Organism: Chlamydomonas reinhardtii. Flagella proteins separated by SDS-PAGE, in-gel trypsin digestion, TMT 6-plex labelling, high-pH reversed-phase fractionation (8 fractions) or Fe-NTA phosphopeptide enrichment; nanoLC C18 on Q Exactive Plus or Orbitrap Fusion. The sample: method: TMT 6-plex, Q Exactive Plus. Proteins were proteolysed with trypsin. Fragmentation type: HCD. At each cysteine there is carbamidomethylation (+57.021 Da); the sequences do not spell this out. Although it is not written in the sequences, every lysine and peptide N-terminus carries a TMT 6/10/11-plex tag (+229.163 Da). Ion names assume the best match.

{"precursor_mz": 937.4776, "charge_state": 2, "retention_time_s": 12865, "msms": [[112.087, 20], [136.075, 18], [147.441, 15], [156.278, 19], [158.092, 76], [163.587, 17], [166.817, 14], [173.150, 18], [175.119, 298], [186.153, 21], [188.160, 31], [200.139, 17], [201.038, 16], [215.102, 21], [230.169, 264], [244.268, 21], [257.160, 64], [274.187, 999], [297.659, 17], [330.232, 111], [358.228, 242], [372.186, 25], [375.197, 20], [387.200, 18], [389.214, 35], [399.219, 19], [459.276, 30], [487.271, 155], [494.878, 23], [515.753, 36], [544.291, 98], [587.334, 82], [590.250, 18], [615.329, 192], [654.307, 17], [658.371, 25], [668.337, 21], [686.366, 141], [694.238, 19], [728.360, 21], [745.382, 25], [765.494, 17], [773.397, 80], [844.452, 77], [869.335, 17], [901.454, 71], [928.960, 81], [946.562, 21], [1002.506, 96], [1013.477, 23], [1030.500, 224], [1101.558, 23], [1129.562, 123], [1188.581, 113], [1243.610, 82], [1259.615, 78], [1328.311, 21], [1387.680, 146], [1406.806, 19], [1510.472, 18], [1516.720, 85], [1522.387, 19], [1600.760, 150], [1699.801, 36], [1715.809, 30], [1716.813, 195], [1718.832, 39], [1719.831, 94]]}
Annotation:
- y1, 175.119
- y2, 274.187
- y3, 389.214
- y6, 745.382
- y7, 844.452
- y9, 1101.558
- y10, 1188.581
- y11, 1259.615
- y13, 1387.680
- y14, 1516.720
- b1, 358.228
- b2, 487.271
- b3, 544.291
- b4, 615.329
- b5, 686.366
- b6, 773.397
- b7, 901.454
- b8, 1030.500
- b9, 1129.562
- b10, 1243.610
- b13, 1600.760
- y1-NH3, 158.092
- y2-NH3, 257.160
- y3-NH3, 372.186
- y6-NH3, 728.360
- b8-NH3, 1013.477
- a1, 330.232
- a2, 459.276
- a4, 587.334
- a5, 658.371
- a8, 1002.506
- precursor-NH3²⁺, 928.960
- int. DV, 215.102
- imm. R-NH3, 112.087
- whole tag, 230.169
First choice: QEGAASQEVNIEDVR
Match probability: 99%
Close rivals: -
PTMs: only the fixed ones | Molecular formula: C74[13C]4H129N22[15N]O30 | Precursor mass error: +1.4 ppm | Explained intensity: 82% | Source protein: AAA+ ATPase domain-containing protein (CHLRE_02g107050v5, A0A2K3E2P7) | Position in protein: 2381-2395 | Stretches of unproven order: I11-E12